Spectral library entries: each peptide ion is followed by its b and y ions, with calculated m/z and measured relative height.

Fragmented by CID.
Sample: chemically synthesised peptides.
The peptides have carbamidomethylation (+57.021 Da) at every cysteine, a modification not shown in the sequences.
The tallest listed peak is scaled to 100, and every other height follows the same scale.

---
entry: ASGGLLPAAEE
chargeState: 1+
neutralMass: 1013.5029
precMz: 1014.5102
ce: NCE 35
mz: [348.140, 499.287, 516.230, 596.340, 629.314, 667.377, 738.414, 799.420, 856.441, 867.457]
ab: [1, 5, 100, 1, 14, 10, 25, 2, 7, 51]
annotation: ["y3", "b6", "y5", "b7", "y6", "b8", "b9", "y8", "y9", "b10"]

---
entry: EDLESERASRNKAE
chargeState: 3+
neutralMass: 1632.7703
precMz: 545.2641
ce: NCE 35
mz: [219.098, 245.077, 358.161, 466.257, 530.778, 574.235, 638.816, 695.358, 708.347, 743.866, 752.871]
ab: [13, 13, 3, 55, 6, 100, 71, 84, 35, 48, 42]
annotation: ["y2", "b2", "b3", "y8++", "y9++", "b5", "y11++", "y12++", "b12++", "b13++", "y13++"]

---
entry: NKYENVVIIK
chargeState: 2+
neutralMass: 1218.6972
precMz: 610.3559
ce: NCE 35
mz: [243.145, 260.197, 373.281, 374.685, 406.208, 407.755, 424.219, 472.349, 480.761, 535.251, 553.334, 571.418, 685.461, 748.362, 814.503, 847.431, 960.515, 977.567, 1073.599]
ab: [11, 6, 7, 1, 17, 2, 2, 8, 3, 5, 19, 4, 11, 3, 43, 10, 16, 100, 11]
annotation: ["b2", "y2", "y3", "b6++", "b3", "y7++", "b7++", "y4", "b8++", "b4", "y9++", "y5", "y6", "b6", "y7", "b7", "b8", "y8", "b9"]

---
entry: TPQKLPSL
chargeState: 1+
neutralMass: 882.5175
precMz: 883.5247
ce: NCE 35
mz: [316.187, 429.271, 455.261, 557.366, 568.345, 665.398, 685.424, 752.430]
ab: [2, 2, 21, 7, 100, 2, 6, 4]
annotation: ["y3", "y4", "b4", "y5", "b5", "b6", "y6", "b7"]

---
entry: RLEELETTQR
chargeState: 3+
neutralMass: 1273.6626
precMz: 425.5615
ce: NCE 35
mz: [175.119, 253.140, 303.178, 317.661, 321.184, 374.203, 385.706, 399.235, 404.225, 436.230, 486.753, 505.273, 528.278, 550.783, 634.315, 641.362, 770.404]
ab: [10, 25, 15, 20, 25, 5, 100, 15, 35, 25, 10, 80, 85, 5, 20, 40, 20]
annotation: ["y1", "y4++", "y2", "y5++", "b5++", "y6++", "b6++", "b3", "y3", "b7++", "b8++", "y4", "b4", "b9++", "y5", "b5", "b6"]

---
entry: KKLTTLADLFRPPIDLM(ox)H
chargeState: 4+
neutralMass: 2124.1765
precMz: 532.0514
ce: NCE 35
mz: [156.077, 229.158, 303.112, 343.234, 370.281, 378.753, 416.196, 419.710, 429.931, 436.266, 457.236, 462.282, 471.329, 480.915, 492.808, 494.633, 497.761, 518.610, 566.342, 571.295, 572.377, 585.975, 608.365, 627.837, 644.307, 657.376, 666.368, 685.461, 692.919, 720.869, 741.360, 756.498, 777.411, 838.413, 855.501, 871.525, 912.043]
ab: [2, 1, 2, 10, 3, 14, 7, 9, 3, 17, 4, 3, 4, 6, 21, 2, 7, 5, 3, 51, 52, 2, 4, 21, 6, 2, 6, 100, 2, 29, 1, 5, 3, 3, 2, 3, 2]
annotation: ["y1", "b6+++", "y2", "b6++", "b3", "b7++", "y3", "y7++", "b11+++", "b8++", "y11+++", "b12+++", "b4", "y12+++", "b9++", "b13+++", "y8++", "y13+++", "b10++", "y9++", "b5", "y15+++", "b16+++", "y10++", "y5", "b17+++", "y17+++", "b6", "b12++", "y12++", "y6", "b7", "y13++", "y7", "b15++", "b8", "b16++"]

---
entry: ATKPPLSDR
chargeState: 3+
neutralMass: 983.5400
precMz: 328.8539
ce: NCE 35
mz: [145.577, 173.092, 175.119, 189.093, 199.624, 248.150, 294.161, 301.187, 304.692, 342.687, 377.178, 398.240, 405.721, 406.735, 457.259, 490.262, 495.293, 608.377, 684.367]
ab: [7, 12, 7, 2, 3, 9, 1, 2, 21, 13, 48, 4, 4, 100, 48, 3, 6, 1, 3]
annotation: ["y2++", "b2", "y1", "y3++", "b4++", "b5++", "y5++", "b3", "b6++", "y6++", "y3", "b4", "b8++", "y7++", "y8++", "y4", "b5", "b6", "y6"]

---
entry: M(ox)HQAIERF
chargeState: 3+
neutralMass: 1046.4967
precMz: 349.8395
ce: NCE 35
mz: [166.086, 226.119, 242.602, 282.661, 285.102, 299.144, 318.179, 322.187, 413.160, 441.716, 451.230, 484.197, 564.314, 597.281]
ab: [4, 2, 9, 11, 63, 18, 2, 10, 7, 9, 100, 40, 11, 1]
annotation: ["y1", "y3++", "b4++", "y4++", "b2", "b5++", "y5++", "y2", "b3", "b7++", "y3", "b4", "y4", "b5"]

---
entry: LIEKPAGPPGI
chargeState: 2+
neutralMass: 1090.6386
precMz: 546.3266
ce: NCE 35
mz: [227.175, 286.176, 356.218, 383.229, 403.742, 433.243, 440.250, 452.269, 480.779, 484.313, 489.785, 511.287, 608.340, 652.403, 709.424, 736.435, 806.477, 865.478, 960.551, 978.562]
ab: [27, 11, 13, 14, 6, 11, 12, 11, 39, 11, 31, 5, 31, 9, 12, 26, 11, 100, 4, 3]
annotation: ["b2", "y3", "b3", "y4", "b8++", "y9++", "y5", "b9++", "b10++", "b4", "y10++", "y6", "y7", "b6", "b7", "y8", "b8", "y9", "b10", "y10"]